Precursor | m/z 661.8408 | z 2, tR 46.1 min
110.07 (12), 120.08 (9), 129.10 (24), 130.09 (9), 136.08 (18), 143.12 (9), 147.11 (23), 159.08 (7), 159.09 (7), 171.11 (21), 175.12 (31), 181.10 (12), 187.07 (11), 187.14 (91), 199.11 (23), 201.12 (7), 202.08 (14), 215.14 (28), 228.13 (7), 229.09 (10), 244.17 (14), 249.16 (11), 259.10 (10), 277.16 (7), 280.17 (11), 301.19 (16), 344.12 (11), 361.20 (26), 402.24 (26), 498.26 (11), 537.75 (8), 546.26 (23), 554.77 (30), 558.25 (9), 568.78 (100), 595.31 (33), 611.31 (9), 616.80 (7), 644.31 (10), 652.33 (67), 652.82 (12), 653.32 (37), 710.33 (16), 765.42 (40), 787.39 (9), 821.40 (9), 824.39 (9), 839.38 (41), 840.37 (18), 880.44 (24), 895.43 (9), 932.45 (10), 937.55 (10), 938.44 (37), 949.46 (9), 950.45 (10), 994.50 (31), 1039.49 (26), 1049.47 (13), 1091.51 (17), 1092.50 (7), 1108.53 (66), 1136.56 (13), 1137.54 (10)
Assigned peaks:
- y1, 175.12
- y2, 361.20
- y3, 498.26
- y4, 595.31
- y5, 652.33
- y6, 765.42
- y7, 880.44
- y9, 1108.53
- y9^2+, 554.77
- y10^2+, 611.31
- b2, 215.14
- b5, 558.25
- y9-NH3, 1091.51
- y9-NH3^2+, 546.26
- a2, 187.14
- a3, 301.19
- precursor-NH3^2+, 653.32
- internal LG-CO, 143.12
- internal LG, 171.11
- internal LN, 228.13
- internal NN, 229.09
- internal NND, 344.12
- Imm-H, 110.07
- Imm-W, 159.09
Best candidate: TLNNDLGPHWR
Confidence: 90%
Calculated monoisotopic mass: 1321.6527 Da
Explained intensity: 49%
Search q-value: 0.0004
Protein: Atypical kinase COQ8A, mitochondrial (Coq8a, Q5BJQ0)
Position in protein: 316-326
Measured neutral mass: 1321.667 Da
Order taken from the database: none

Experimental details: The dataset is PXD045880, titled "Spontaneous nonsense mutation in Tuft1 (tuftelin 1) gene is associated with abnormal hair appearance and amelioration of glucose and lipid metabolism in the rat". The sample under study is from Rattus norvegicus. The sample: strain: BXH6 recombinant inbred; material: liver; genotype: wild type. The proteins underwent trypsin digestion. The spectra come from Orbitrap Exploris 480, and fragmentation was by HCD.